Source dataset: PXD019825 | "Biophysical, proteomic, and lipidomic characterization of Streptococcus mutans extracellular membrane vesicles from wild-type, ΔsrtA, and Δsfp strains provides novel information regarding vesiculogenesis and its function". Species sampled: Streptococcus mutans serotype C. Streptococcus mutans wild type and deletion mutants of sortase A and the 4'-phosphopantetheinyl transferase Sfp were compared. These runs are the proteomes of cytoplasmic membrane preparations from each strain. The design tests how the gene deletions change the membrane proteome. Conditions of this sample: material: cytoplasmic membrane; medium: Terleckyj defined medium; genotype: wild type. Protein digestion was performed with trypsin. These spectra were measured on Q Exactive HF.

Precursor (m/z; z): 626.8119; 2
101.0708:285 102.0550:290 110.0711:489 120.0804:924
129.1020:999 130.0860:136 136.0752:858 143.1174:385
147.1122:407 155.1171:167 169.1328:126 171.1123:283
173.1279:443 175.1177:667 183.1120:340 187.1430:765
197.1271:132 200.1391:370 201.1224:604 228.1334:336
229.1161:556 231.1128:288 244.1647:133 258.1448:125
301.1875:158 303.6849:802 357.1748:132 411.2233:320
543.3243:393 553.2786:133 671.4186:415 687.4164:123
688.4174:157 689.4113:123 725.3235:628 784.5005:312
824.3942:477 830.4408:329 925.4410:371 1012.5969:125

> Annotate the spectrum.
147.11: y1 +K | 553.28: y5 | 725.32: y7 +GD | 824.39: y8 +V | 925.44: y9 +T | 229.12: b2 +LD | 129.10: y1-H2O | 130.09: y1-NH3 | 411.22: b4-H2O | 201.12: a2 | 258.14: int(TVG) | 120.08: imm F

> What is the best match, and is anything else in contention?
LDVTVGDGAFMK, very high, 99%

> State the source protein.
Pyrimidine-nucleoside phosphorylase (IGS65_002650, A0AAX1K3S3), residues 198 to 209.

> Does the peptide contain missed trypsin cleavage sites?
Zero.

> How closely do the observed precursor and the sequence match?
Against the calculated m/z of 626.8157, the error is -6.1 ppm.